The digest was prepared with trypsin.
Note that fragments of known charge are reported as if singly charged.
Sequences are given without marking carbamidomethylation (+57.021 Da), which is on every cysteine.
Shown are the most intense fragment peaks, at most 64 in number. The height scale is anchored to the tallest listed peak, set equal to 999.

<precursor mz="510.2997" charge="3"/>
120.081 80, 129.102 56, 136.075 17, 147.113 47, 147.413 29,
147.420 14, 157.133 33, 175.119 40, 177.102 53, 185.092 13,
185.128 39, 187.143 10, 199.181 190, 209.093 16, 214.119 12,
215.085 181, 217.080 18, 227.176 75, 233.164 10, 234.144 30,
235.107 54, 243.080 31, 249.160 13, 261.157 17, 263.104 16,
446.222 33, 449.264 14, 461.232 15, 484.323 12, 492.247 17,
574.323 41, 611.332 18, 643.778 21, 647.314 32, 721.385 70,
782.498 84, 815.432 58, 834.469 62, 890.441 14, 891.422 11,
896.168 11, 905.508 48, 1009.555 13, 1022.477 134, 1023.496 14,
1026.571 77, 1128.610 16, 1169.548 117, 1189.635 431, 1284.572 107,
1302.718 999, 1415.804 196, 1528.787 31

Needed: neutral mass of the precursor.
1527.877 Da. Working: subtract the proton mass 1.00728 from the m/z, then multiply by 3.

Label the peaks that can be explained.
175.119 [y1] | 484.323 [y4] | 782.498 [y7] | 449.264 [y8^2] | 1026.571 [y9] | 1189.635 [y10] | 1302.718 [y11] | 1415.804 [y12] | 227.176 [b2] | 199.181 [a2] | 136.075 [Imm-Y]

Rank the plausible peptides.
LLLYEDAARPVLR
Reliability: 0.99